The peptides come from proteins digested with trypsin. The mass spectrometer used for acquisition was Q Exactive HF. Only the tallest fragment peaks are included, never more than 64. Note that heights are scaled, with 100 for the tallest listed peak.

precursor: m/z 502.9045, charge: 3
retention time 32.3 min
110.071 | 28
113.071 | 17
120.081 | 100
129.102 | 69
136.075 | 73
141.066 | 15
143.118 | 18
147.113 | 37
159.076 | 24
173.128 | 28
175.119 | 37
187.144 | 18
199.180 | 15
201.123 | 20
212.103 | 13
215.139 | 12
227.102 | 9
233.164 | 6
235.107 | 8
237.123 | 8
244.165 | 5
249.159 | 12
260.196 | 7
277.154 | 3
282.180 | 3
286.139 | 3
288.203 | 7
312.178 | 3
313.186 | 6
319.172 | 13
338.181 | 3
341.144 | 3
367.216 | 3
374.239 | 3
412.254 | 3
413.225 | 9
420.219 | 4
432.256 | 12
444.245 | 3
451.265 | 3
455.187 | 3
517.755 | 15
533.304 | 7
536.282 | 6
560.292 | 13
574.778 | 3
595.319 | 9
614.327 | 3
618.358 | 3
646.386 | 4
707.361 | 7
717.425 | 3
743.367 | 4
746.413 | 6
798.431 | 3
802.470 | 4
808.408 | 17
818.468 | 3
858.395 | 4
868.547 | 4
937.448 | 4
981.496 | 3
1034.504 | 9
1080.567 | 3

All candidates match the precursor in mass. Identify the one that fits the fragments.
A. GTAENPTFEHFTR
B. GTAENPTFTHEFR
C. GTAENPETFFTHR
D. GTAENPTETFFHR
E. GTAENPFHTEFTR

GTAENPETFFTHR, listed as C. For the b and y ions, the match counts are 7 for A, 6 for B, 11 for C, 8 for D and 6 for E.

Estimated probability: 0.99
Fragment annotation:
y1	175.119
y2	312.178
y3	413.225
y4	560.292
y5	707.361
y6	808.408
y7	937.448
y8	1034.504
y8^2+	517.755
y9^2+	574.778
b2	159.076
b2-H2O	141.066
b3-H2O	212.103
b4-H2O	341.144
b5-H2O	455.187
immonium H	110.071
immonium F	120.081